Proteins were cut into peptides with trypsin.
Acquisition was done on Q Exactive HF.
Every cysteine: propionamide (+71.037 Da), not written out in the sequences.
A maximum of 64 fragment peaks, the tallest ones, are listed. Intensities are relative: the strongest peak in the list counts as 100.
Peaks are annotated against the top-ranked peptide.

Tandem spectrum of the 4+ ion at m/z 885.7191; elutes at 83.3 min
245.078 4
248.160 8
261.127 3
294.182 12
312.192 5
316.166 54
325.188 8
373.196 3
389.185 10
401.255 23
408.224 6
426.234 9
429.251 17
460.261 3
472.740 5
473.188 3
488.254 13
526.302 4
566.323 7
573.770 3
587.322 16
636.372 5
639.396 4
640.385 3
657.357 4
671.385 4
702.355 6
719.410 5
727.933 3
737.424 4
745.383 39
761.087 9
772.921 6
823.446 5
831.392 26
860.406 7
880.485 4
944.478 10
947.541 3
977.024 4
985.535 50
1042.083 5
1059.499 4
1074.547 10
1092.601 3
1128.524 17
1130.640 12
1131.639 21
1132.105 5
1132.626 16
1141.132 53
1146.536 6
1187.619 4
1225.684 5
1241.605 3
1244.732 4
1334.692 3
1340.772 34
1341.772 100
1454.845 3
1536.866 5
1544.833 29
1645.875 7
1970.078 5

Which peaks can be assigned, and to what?
245.08 (DE internal), 248.16 (y2), 261.13 (b2), 294.18 (IPT-18 internal), 312.19 (IPT internal), 325.19 (b3-64), 373.20 (y6^2), 389.19 (b3), 426.23 (TLPN internal), 460.26 (a4), 473.19 (DEID internal), 488.25 (b4), 587.32 (b5), 636.37 (PTLPNL internal), 657.36 (y17^3), 702.36 (b6), 745.38 (y6), 761.09 (y20^3), 772.92 (y13^2), 823.45 (y14^2), 831.39 (b7), 860.41 (y7), 944.48 (b8), 977.02 (y17-17^2), 985.54 (y17^2), 1042.08 (y18^2), 1059.50 (b9), 1074.55 (y9), 1092.60 (y19^2), 1128.52 (b10-18), 1141.13 (y20^2), 1146.54 (b10), 1187.62 (y10), 1241.61 (b11-18), 1334.69 (y11), 1544.83 (y13), 1645.88 (y14), 1970.08 (y17)

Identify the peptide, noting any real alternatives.
M(ox)IQVVDEIDSIPTLPNLTPLFITIDPERDTK [secure, 99%]

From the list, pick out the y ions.
y2, y6, y7, y9, y10, y11, y13, y14, y17, y18, y19 and y20.